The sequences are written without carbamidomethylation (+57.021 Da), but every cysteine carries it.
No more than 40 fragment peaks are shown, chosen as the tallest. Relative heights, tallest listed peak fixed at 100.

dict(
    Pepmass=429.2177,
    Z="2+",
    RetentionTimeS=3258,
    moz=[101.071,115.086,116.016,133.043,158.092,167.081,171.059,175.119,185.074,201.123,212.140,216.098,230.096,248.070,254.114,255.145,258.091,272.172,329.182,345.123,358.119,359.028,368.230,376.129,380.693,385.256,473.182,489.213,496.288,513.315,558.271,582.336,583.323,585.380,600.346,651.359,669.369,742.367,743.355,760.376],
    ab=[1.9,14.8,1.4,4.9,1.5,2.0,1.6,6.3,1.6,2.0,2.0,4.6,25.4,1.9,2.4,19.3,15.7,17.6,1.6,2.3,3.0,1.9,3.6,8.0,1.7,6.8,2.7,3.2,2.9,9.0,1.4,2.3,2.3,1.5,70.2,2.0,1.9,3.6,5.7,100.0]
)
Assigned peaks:
175.12	y1
272.17	y2
385.26	y3
513.32	y4
600.35	y5
760.38	y6
380.69	y6++
258.09	b2
345.12	b3
473.18	b4
158.09	y1-NH3
255.15	y2-NH3
368.23	y3-NH3
496.29	y4-NH3
582.34	y5-H2O
583.32	y5-NH3
742.37	y6-H2O
743.36	y6-NH3
230.10	a2
216.10	internal-SQ
248.07	internal-CS
329.18	internal-SQL
358.12	internal-CSQ-H2O
376.13	internal-CSQ
489.21	internal-CSQL
101.07	imm(Q)
133.04	imm(C(cam))
Best match: PCSQLPR [secure, 99%]
Modifications: only the fixed ones
Precursor error: -2.0 ppm
Order not shown by the fragments: none

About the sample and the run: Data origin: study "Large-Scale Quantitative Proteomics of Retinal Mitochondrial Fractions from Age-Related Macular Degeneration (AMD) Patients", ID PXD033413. Derived from Homo sapiens. Sample details: material: retinal pigment epithelium, organelle-enriched fraction; clinical group: no AMD (Minnesota Grading System stage 1). Digestion enzyme: trypsin. Spectra were acquired on Orbitrap Fusion Lumos.